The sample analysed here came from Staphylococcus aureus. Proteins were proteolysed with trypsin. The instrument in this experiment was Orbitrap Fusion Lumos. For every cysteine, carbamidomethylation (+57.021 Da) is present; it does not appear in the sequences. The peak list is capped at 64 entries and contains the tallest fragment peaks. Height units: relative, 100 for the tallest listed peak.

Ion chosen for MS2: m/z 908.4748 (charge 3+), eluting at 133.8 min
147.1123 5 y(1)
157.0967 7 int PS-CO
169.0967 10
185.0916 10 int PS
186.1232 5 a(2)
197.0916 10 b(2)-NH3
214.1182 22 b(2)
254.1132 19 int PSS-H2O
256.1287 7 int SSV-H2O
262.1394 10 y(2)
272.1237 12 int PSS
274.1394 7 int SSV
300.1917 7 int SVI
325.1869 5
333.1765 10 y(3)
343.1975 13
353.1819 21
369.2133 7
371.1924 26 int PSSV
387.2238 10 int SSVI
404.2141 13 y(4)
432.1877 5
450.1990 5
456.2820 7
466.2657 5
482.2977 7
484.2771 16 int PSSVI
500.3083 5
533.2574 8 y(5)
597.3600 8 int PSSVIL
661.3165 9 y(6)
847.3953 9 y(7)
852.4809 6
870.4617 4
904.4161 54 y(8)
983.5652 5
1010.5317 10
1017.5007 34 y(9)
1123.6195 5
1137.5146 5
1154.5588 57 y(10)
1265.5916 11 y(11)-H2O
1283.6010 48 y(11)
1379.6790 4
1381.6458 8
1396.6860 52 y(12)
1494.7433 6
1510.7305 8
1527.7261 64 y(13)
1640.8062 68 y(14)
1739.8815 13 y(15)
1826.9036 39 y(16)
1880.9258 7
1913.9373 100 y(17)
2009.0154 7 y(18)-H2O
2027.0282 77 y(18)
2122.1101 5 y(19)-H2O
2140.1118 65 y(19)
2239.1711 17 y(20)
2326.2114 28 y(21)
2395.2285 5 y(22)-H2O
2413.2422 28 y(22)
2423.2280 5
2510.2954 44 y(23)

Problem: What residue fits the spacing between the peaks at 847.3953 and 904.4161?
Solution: Taking the difference yields 57.0208, in agreement with glycine (G), residue mass 57.0215.

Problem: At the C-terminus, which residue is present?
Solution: Lysine, K.

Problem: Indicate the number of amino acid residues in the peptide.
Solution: The peptide is 25 residues long.

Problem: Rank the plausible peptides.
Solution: VNPSSVILSSVLMLEHLGWQEAADK 0.99

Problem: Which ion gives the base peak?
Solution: The m/z 1913.9373 peak is y(17), meaning the last 17 residues (SSVLMLEHLGWQEAADK), charge 1+.